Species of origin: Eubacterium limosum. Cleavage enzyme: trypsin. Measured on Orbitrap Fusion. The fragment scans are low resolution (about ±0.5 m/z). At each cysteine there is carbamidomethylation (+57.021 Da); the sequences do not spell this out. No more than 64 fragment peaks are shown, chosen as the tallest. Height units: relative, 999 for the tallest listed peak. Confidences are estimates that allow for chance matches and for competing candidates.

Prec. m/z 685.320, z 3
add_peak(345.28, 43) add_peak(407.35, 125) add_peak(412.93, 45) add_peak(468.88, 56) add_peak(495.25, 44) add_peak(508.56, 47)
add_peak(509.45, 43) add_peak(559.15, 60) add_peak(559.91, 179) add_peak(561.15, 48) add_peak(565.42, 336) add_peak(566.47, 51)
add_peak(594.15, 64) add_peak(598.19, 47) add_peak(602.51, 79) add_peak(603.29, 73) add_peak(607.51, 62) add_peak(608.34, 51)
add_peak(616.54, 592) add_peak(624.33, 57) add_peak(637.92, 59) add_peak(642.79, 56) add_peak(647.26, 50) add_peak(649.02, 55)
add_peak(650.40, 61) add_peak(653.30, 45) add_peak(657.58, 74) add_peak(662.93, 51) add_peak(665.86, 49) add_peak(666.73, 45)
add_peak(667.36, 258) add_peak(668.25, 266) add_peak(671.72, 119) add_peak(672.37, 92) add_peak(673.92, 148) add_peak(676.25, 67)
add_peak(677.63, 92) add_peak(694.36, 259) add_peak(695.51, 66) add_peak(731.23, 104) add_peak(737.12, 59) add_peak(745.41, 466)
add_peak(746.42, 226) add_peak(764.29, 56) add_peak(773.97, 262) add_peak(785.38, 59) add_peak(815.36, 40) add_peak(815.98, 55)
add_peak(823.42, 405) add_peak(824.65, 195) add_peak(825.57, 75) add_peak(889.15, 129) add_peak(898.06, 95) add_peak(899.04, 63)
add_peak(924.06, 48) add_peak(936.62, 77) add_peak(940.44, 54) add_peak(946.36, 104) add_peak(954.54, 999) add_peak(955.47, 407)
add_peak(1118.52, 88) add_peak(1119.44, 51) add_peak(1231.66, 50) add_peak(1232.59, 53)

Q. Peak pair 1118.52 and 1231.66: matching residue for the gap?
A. Observed difference: 113.14. Matching residue: leucine or isoleucine (L/I). Residue mass: 113.08.

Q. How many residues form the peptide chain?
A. It contains 17 residues.

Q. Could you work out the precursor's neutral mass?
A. Using (m/z − 1.00728) × 3, the mass is 2052.938 Da.

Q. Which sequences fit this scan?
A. DELM[Oxidation]HAFEELEEGTFIK
Posterior probability: 99%

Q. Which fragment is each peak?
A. 407.35 = y3; 468.88 = y8^2+; 495.25 = b8^2+; 559.91 = b9^2+; 565.42 = y5; 566.47 = y5 13C; 616.54 = b10^2+; 624.33 = b5-H2O; 671.72 = y11^2+ or b11-H2O^2+; 694.36 = y6; 695.51 = y6 13C; 745.41 = b12^2+; 773.97 = b13^2+; 823.42 = y7; 889.15 = b15-H2O^2+; 898.06 = b15^2+; 936.62 = y8; 954.54 = b16^2+; 1118.52 = b9; 1119.44 = b9 13C; 1231.66 = b10

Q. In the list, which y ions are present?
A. y3, y5, y6, y7 and y8.

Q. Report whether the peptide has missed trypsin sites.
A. No missed cleavages.